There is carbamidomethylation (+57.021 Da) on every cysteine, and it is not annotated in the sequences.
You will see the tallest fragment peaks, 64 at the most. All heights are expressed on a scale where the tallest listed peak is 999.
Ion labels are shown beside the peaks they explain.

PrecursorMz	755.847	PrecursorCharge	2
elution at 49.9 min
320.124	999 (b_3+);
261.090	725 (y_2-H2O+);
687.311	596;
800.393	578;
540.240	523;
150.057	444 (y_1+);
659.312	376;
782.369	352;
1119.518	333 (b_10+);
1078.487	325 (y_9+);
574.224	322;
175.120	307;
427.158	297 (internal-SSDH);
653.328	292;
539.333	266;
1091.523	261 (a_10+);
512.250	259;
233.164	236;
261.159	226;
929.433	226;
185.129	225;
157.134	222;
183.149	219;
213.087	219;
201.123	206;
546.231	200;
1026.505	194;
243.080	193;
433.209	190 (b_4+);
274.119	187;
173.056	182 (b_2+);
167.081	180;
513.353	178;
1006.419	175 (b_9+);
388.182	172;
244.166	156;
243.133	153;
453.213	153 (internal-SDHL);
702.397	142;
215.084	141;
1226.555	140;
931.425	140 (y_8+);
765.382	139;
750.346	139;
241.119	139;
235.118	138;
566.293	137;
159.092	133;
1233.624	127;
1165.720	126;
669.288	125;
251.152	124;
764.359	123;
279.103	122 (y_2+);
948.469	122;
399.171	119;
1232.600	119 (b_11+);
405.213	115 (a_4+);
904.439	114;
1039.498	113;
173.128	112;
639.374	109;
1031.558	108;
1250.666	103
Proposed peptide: GDFLFSSDHLIEM - high, 99%
PTMs: none; Molecular formula: C68H99N15O22S; Theoretical neutral mass: 1509.6810 Da; Protein: Unconventional myosin-Ib (MYO1B, O43795); Organism: Homo sapiens; Neutral mass: 1509.679 Da; Cleavage: one end was not made by the enzyme; Residues the ladder does not order: G1-D2, S6-H9

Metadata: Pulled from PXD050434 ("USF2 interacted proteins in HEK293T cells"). The analysed material came from Homo sapiens. Sample details: strain: HEK293T; material: cells; genotype: overexpression of GFP-USF2; treatment: GFP-Trap pull-down (bait GFP-USF2); extract: GFP-Trap eluate. enzyme=trypsin. Fragmentation: HCD; instrument: Orbitrap Exploris 240.